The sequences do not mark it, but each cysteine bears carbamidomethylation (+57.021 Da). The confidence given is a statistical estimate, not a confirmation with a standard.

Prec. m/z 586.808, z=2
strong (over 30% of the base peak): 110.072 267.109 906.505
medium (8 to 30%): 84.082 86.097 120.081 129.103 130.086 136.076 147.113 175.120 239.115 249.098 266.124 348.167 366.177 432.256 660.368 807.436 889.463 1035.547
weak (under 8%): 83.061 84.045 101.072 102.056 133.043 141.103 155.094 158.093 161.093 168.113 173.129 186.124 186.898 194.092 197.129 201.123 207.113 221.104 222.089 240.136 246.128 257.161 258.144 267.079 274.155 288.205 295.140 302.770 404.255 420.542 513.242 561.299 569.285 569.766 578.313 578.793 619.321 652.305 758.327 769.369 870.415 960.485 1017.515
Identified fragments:
  175.120 y1
  432.256 y4
  561.299 y5
  660.368 y6
  807.436 y7
  906.505 y8
  1035.547 y9
  267.109 b2
  366.177 b3
  513.242 b4
  158.093 y1-NH3
  257.161 y2-NH3
  249.098 b2-H2O
  348.167 b3-H2O
  239.115 a2
  173.129 TV-CO internal
  201.123 TV internal
  240.136 GTV-H2O internal
  258.144 GTV internal
  84.045 immonium E-H2O
  102.056 immonium E
  110.072 immonium H
  120.081 immonium F
Candidates: {"HEVFVEGTVR": "high, 99%"}
Share of listed intensity explained: 66%; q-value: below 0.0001; From protein: Titin (sls, Q9I7U4); Position in protein: 17232-17241; Organism: Drosophila melanogaster

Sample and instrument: Species of origin: Drosophila melanogaster. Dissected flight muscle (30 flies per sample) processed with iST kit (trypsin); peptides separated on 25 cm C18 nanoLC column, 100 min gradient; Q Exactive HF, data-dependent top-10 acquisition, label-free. Conditions of this sample: material: flight muscle. The peptides result from digestion with trypsin. The measurements used Q Exactive HF as the mass spectrometer and HCD for fragmentation.